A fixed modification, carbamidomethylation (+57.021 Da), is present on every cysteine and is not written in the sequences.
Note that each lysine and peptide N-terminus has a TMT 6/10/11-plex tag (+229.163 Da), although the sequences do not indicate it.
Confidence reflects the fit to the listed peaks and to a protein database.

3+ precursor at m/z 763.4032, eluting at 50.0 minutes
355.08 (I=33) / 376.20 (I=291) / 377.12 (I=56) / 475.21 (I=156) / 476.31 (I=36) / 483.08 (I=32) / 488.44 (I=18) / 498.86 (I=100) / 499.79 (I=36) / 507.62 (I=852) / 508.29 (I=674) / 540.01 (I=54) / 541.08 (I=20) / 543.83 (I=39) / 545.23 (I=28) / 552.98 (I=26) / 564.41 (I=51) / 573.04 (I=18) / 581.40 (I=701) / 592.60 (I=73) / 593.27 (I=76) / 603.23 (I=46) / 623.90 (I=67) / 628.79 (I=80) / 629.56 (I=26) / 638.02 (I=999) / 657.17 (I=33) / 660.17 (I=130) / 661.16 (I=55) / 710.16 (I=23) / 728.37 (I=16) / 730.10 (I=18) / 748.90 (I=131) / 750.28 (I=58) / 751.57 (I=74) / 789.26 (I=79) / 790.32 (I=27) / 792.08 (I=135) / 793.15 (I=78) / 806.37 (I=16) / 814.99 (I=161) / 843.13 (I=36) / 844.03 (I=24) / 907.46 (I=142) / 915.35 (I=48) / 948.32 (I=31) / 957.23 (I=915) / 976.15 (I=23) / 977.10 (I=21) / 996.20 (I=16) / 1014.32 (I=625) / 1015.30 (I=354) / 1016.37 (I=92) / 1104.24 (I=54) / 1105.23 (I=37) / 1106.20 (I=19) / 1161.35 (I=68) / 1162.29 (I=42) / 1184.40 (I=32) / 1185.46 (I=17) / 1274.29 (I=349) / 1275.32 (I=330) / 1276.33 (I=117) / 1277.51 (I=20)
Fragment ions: 376.20 y(1), 475.21 y(2), 603.23 y(3), 660.17 y(4), 789.26 y(5), 1014.32 y(7), 507.62 y(7)^2, 564.41 y(8)^2, 1184.40 y(9), 592.60 y(9)^2, 748.90 y(12)^2, 545.23 b(3), 792.08 b(5), 976.15 b(7), 1104.24 b(8), 1161.35 b(9), 581.40 b(9)^2, 1274.29 b(10), 638.02 b(10)^2, 750.28 b(12)^2, 814.99 b(13)^2, 843.13 b(14)^2, 907.46 b(15)^2, 957.23 b(16)^2, 628.79 b(10)-H2O^2, 377.12 y(1) 13C, 476.31 y(2) 13C, 661.16 y(4) 13C, 790.32 y(5) 13C, 793.15 b(5) 13C, 1015.30 y(7) 13C, 1105.23 b(8) 13C, 1162.29 b(9) 13C, 1185.46 y(9) 13C, 1275.32 b(10) 13C
First choice: SLDSCPSQGLPQEGQVK
Chance of being right: 99%
Could also be: n/a
Mods: only the fixed ones
Formula: C91[13C]8H164N24[15N]2O33S
Explained intensity: 80%
Cleavages seen: 11 of 16
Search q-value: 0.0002
Neutral mass: 2287.188 Da

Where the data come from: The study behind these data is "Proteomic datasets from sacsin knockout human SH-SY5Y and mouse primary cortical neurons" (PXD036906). Sample source (organism): Mus musculus. Proteins were cut into peptides with trypsin. Ions fragmented via CID. Fragment m/z values are accurate only to about 0.5.